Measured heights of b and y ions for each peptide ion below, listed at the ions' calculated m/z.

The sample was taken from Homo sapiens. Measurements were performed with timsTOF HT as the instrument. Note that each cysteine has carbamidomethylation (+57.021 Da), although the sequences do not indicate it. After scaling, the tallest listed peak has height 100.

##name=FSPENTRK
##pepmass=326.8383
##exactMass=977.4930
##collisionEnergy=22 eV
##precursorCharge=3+
|Peak m/z|Height|Annotation|
|:---|:---|:---|
|303.214|26.7|y2|
|372.704|53.3|y6^2+|
|404.262|37.6|y3|
|416.220|43.6|y7^2+|
|518.305|100.0|y4|
|647.347|44.8|y5|
|744.400|16.4|y6|

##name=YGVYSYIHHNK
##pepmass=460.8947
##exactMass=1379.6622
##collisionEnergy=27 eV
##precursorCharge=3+
|Peak m/z|Height|Annotation|
|:---|:---|:---|
|320.160|35.8|b3|
|398.215|53.7|y3|
|449.730|70.8|y7^2+|
|531.262|100.0|y8^2+|
|609.307|54.5|y10^2+|
|648.358|48.8|y5|
|811.421|37.4|y6|
|898.453|39.0|y7|
|1061.516|27.6|y8|

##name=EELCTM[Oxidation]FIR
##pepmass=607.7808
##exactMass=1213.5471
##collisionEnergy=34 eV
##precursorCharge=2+
|Peak m/z|Height|Annotation|
|:---|:---|:---|
|259.092|88.1|b2|
|435.271|57.9|y3|
|582.307|100.0|y4|
|683.354|77.6|y5|
|843.385|76.3|y6|
|956.469|84.2|y7|
|1085.512|46.0|y8|

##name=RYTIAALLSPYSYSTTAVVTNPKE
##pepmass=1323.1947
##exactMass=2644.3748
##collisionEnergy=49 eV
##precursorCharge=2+
|Peak m/z|Height|Annotation|
|:---|:---|:---|
|373.208|70.6|y3|
|588.299|31.1|y5|
|676.378|100.0|b6|
|687.367|41.2|y6|
|902.546|47.1|b8|
|989.578|47.1|b9|
|1146.600|45.4|y11|

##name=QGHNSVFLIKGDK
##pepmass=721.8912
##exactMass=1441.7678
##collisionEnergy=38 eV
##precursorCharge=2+
|Peak m/z|Height|Annotation|
|:---|:---|:---|
|319.161|100.0|y3|
|323.146|57.5|b3|
|437.189|46.8|b4|
|447.256|44.7|y4|
|524.221|42.6|b5|
|560.340|85.1|y5|
|623.290|61.7|b6|
|673.424|46.8|y6|
|770.358|42.6|b7|
|820.493|64.9|y7|
|883.442|46.8|b8|
|919.561|57.5|y8|
|996.526|63.8|b9|
|1006.593|58.5|y9|
|1120.636|50.0|y10|
|1124.621|34.0|b10|
|1257.695|39.4|y11|
|1296.670|54.2|b12|

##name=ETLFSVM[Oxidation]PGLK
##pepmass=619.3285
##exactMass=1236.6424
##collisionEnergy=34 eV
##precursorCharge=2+
|Peak m/z|Height|Annotation|
|:---|:---|:---|
|231.098|19.0|b2|
|260.197|10.8|y2|
|317.218|19.5|y3|
|344.182|10.8|b3|
|414.271|100.0|y4|
|491.250|8.9|b4|
|561.307|9.1|y5|
|578.282|9.4|b5|
|660.375|36.5|y6|
|747.407|7.4|y7|
|894.475|36.7|y8|
|1007.559|24.4|y9|

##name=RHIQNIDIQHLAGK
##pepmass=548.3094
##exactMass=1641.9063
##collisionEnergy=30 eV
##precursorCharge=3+
|Peak m/z|Height|Annotation|
|:---|:---|:---|
|275.171|37.3|y3|
|294.167|16.0|b2|
|325.180|53.8|b5^2+|
|381.722|22.6|b6^2+|
|383.732|33.5|y7^2+|
|388.255|33.5|y4|
|407.251|23.6|b3|
|439.236|100.0|b7^2+|
|441.246|45.3|y8^2+|
|525.314|42.5|y5|
|535.310|30.7|b4|
|554.809|62.3|y10^2+|
|559.807|27.4|b9^2+|
|628.336|40.6|b10^2+|
|649.353|47.6|b5|
|653.373|32.5|y6|
|720.397|32.1|b12^2+|
|748.908|42.5|b13^2+|
|762.437|31.1|b6|
|766.457|26.4|y7|
|877.464|26.9|b7|
|881.484|48.1|y8|
|990.548|19.3|b8|
|994.568|22.2|y9|
|1108.611|26.9|y10|
|1118.607|17.5|b9|

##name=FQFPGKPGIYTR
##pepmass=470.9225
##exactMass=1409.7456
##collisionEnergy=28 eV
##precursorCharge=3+
|Peak m/z|Height|Annotation|
|:---|:---|:---|
|439.230|34.6|y3|
|494.782|35.9|y9^2+|
|552.314|28.2|y4|
|568.317|87.2|y10^2+|
|609.336|19.9|y5|
|706.388|100.0|y6|
|834.483|18.6|y7|
|891.505|23.7|y8|
|988.557|18.6|y9|

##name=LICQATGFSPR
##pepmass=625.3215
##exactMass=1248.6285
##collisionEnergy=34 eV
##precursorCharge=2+
|Peak m/z|Height|Annotation|
|:---|:---|:---|
|227.175|2.9|b2|
|272.172|8.4|y2|
|359.204|18.0|y3|
|387.206|14.0|b3|
|506.272|5.5|y4|
|515.265|4.9|b4|
|563.294|45.8|y5|
|586.302|4.9|b5|
|664.341|80.3|y6|
|687.349|1.6|b6|
|735.378|90.9|y7|
|744.371|2.9|b7|
|863.437|51.7|y8|
|891.439|1.2|b8|
|978.471|1.4|b9|
|1023.468|100.0|y9|
|1136.552|4.9|y10|

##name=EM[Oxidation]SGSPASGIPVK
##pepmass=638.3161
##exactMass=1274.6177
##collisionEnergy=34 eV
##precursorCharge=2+
|Peak m/z|Height|Annotation|
|:---|:---|:---|
|277.085|46.9|b2|
|343.234|90.6|y3|
|364.117|9.4|b3|
|421.139|12.3|b4|
|456.318|13.2|y4|
|508.171|17.0|b5|
|513.340|27.7|y5|
|600.372|30.2|y6|
|671.409|25.5|y7|
|676.261|34.3|b7|
|763.293|10.4|b8|
|768.461|100.0|y8|
|820.314|24.5|b9|
|855.493|21.7|y9|
|912.515|23.6|y10|
|933.398|14.5|b10|
|999.547|77.1|y11|

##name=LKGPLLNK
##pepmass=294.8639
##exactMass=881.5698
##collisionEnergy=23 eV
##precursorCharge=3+
|Peak m/z|Height|Annotation|
|:---|:---|:---|
|242.186|88.1|b2|
|261.156|100.0|y2|
|299.208|48.7|b3|
|374.240|96.0|y3|
|396.261|48.7|b4|
|487.324|65.8|y4|
|509.345|63.1|b5|
|584.377|63.1|y5|

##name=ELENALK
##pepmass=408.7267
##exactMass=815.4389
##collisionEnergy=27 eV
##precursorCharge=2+
|Peak m/z|Height|Annotation|
|:---|:---|:---|
|260.197|27.4|y2|
|331.234|51.2|y3|
|445.277|56.2|y4|
|557.257|20.4|b5|
|574.320|100.0|y5|
|687.404|20.9|y6|

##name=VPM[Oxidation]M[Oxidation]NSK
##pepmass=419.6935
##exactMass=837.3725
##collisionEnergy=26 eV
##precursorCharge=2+
|Peak m/z|Height|Annotation|
|:---|:---|:---|
|348.188|18.8|y3|
|495.223|40.6|y4|
|605.242|25.0|b5|
|642.259|72.8|y5|
|692.274|17.0|b6|
|739.311|100.0|y6|